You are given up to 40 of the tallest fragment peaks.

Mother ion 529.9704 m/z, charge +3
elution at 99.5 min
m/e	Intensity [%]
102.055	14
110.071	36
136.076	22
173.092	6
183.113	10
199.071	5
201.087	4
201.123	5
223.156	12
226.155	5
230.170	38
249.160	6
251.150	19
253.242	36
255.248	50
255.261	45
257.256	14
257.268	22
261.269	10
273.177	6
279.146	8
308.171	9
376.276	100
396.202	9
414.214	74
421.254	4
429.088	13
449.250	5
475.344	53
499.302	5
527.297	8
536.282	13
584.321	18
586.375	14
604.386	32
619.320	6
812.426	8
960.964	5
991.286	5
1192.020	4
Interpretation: YIHIGIDTAEVK(tmt)
Match probability: 99%
Calculated mass: 1586.8871 Da | Precursor error: +1.4 ppm | Cleavages seen: 7 of 11 | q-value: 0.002 | Source protein: Complement C3-like (A0A3Q2EAS2) | Position in protein: 457-468 | Species: Cyprinodon variegatus | Residues whose order the peaks leave open: Y1-H3, I6-D7, T8-A9
Peak labels:
ion	m/z
y1	376.276
b3	414.214
y2	475.344
cleaved tag	230.170
immonium H	110.071
y3	604.386
immonium Y	136.076
int IH	251.150
b5	584.321
y3-H2O	586.375
immonium E	102.055
int IH-CO	223.156
b3-H2O	396.202
int HIG	308.171
b4	527.297
b7	812.426
int TA	173.092
a2	249.160
a4	499.302
int IHIG	421.254
int AE	201.087

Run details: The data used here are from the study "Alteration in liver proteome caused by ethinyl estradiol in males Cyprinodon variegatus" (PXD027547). Sample species: Cyprinodon variegatus. Cleavage enzyme: trypsin. Mass spectrometer used: LTQ Orbitrap Elite.